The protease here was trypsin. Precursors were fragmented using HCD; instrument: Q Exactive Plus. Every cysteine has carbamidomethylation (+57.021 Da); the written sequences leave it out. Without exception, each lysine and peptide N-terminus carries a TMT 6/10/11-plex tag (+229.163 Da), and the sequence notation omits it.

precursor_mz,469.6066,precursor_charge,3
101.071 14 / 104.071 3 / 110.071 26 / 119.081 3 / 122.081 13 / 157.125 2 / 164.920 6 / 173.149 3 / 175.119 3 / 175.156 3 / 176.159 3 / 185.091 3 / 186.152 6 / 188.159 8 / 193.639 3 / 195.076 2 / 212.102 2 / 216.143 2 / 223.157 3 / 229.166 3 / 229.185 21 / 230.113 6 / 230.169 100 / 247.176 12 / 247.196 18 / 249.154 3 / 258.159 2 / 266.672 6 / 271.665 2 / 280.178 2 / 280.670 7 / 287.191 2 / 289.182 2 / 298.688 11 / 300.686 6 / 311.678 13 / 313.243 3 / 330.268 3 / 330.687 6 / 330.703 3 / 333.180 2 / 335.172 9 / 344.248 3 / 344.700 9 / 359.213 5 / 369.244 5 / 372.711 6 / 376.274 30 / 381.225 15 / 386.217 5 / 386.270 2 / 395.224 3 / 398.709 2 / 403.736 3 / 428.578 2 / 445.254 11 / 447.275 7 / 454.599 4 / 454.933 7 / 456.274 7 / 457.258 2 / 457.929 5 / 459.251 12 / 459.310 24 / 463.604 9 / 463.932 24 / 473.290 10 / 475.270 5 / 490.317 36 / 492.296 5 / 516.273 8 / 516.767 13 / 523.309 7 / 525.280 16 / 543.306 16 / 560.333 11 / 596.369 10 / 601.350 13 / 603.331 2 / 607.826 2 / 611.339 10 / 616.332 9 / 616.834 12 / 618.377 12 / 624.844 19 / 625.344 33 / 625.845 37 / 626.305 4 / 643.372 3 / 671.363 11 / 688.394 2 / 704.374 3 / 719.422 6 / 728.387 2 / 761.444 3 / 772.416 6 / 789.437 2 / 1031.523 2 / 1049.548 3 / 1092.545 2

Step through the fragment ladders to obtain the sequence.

Charge 3+ and m/z 469.6066 put the neutral mass of the precursor at 1405.798 Da.

y series from the C-terminal end, starting value H2O + H+ (19.018):
y1 376.274: +357.256 = K(+229.16)
y2 490.317: +114.043 = N
y3 618.377: +128.060 = Q
y4 719.422: +101.045 = T
From the last y ion to the whole peptide (MH+): 687.38 = unidentified residues

From the N-terminus, the b series, with one proton (1.007) as its origin:
b1 386.270: +385.263 = R with the terminal +229.16
b3 560.333: +174.063 = tentatively S + S
b4 688.394: +128.061 = Q
b5 789.437: +101.043 = T
Going from the last b ion to the whole peptide (MH+ minus water): 599.36 = unidentified residues

These singly charged ions give only part of the sequence: R<gap 174.063>QTQNK.

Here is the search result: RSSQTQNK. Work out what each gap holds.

174.063: SS, 174.064 by calculation
Its calculated mass is 1405.804 Da, and the precursor gives 1405.798.

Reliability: near certain
Peak assignments:
ion	m/z
immonium Q	101.07
b1++	193.64
cleaved tag	230.17
b3-H2O++	271.67
b3++	280.67
b4++	344.70
y1	376.27
b5-H2O++	386.22
b1	386.27
b5++	395.22
b2-NH3	456.27
b6++	459.25
parent-H2O+++	463.60
parent-NH3+++	463.93
y2-NH3	473.29
y2	490.32
b7++	516.27
b3-NH3	543.31
b3	560.33
y3-NH3	601.35
y3	618.38
b4-NH3	671.36
b4	688.39
y4	719.42
a5	761.44
b5-NH3	772.42
b5	789.44